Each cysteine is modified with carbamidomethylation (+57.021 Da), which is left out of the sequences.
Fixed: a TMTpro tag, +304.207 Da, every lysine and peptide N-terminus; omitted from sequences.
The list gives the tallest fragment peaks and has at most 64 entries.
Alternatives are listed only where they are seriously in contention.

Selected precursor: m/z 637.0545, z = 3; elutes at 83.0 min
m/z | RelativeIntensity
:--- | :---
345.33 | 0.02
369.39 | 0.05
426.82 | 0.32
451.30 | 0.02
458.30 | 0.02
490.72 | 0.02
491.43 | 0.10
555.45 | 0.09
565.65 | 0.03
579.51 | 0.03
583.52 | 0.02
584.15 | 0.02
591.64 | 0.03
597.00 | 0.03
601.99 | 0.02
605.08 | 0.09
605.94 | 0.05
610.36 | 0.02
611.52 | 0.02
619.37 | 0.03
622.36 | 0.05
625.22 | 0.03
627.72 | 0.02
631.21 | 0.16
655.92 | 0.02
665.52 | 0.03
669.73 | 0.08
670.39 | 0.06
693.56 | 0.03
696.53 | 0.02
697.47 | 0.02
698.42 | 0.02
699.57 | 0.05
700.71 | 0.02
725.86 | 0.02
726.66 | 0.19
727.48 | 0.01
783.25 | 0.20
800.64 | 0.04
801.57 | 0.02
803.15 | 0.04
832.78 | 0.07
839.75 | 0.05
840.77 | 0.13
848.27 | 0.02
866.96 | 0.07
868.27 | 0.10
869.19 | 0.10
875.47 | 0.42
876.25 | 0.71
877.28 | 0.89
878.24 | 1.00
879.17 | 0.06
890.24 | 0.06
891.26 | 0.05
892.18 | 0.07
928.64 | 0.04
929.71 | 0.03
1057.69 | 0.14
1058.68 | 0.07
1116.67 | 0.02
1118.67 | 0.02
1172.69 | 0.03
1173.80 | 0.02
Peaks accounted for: y7 = 699.57 | y8 = 800.64 | y9 = 928.64 | y10 = 1057.69 | y11 = 1172.69 | b1^2 = 369.39 | b2^2 = 426.82 | b3^2 = 491.43 | b4^2 = 555.45 | b7^2 = 669.73 | b8^2 = 726.66 | b9^2 = 783.25 | b10^2 = 832.78 | b11^2 = 868.27 | p-18^3 = 631.21 | y7 13C = 700.71 | y8 13C = 801.57 | y9 13C = 929.71 | y10 13C = 1058.68 | y11 13C = 1173.80
First choice: KDEQTGAIIVAR [99%]
Modifications: only the fixed ones
Theoretical neutral mass: 1908.1290 Da
Matched intensity: 29%
Protein match: MAGUK p55 subfamily member 7 (MPP7, Q5T2T1)
Taxon: Homo sapiens
Measured neutral mass: 1908.142 Da
Order not fixed by the main ion series: G6-A7

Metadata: Taxon: Homo sapiens. Sample details: strain: HEK293A; material: cells; extract: streptavidin pulldown of biotinylated proteins; multiplexed conditions: Galphaq(Q209L)-TurboID, Galphaq(wild type)-TurboID, TurboID-CaaX control. Proteins were cut into peptides with trypsin. Mass spectrometer: Orbitrap Fusion. Fragmentation method: CID. Fragment tolerance: 0.5 m/z.